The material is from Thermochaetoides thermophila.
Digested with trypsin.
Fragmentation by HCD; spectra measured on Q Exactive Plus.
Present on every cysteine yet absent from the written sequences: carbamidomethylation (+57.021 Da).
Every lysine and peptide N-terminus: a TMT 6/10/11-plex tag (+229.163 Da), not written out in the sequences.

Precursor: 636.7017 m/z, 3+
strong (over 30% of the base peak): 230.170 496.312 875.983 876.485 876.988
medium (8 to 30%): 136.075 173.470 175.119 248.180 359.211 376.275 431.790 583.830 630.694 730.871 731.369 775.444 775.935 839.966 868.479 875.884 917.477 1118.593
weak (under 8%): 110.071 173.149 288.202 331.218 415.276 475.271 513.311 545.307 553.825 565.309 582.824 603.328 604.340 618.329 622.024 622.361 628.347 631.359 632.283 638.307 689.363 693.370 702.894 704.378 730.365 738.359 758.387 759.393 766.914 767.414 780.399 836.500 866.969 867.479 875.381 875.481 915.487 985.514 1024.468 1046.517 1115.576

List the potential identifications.
ETSAALDEKEK - firm

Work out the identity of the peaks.
ion	m/z
y4²⁺	496.312
tag ion	230.170
b7	917.477
y1	376.275
y10²⁺	775.444
parent-H2O³⁺	630.694
b1	359.211
y3²⁺	431.790
b5	689.363
b10²⁺ iso1	767.414
b10²⁺	766.914
y5²⁺	553.825
b4	618.329
y5-NH3²⁺	545.307
b8	1046.517
a1	331.218

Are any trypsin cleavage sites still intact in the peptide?
The enzyme failed to cut after K9, giving a count of 1.

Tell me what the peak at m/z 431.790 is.
The peak at m/z 431.790 is y3²⁺: the last 3 residues (KEK), charge 2+.

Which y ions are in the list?
y1, y3, y4, y5 and y10.